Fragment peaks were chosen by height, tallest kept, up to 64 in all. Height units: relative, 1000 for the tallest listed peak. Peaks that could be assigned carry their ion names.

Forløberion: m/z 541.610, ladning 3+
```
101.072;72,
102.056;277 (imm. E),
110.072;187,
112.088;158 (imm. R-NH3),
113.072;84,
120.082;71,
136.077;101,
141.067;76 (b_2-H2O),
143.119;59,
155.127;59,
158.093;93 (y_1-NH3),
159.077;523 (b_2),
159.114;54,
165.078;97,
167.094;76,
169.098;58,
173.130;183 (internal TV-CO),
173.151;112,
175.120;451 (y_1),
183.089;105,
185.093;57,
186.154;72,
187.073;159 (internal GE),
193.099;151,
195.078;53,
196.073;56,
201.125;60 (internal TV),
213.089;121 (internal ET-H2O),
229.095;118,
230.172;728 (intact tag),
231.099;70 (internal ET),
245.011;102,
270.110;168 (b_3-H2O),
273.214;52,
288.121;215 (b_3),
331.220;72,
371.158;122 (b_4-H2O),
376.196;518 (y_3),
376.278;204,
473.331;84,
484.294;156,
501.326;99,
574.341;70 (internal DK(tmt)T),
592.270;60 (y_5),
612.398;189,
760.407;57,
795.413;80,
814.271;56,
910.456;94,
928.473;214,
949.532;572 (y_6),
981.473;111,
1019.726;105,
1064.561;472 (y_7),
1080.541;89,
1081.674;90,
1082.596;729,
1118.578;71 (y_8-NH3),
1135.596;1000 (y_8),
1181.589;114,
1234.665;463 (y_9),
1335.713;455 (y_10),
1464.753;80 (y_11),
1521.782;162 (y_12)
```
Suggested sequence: TGETVADK(tmt)TDSNR - 99%
Mods: a TMT 6/10/11-plex tag on K8
Chemical formula: C62[13C]4H112N19[15N]O27
Calculated monoisotopic mass: 1621.8110 Da
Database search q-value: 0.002
Precursor neutral mass: 1621.808 Da
Residues the ladder does not order: T9-D10, S11-N12

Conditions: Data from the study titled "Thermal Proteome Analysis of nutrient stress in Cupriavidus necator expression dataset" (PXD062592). Source species: Cupriavidus necator H16. The enzyme used for digestion was trypsin. Instrument = Q Exactive. Fragment peaks have been charge-reduced to 1+ wherever their charge could be determined.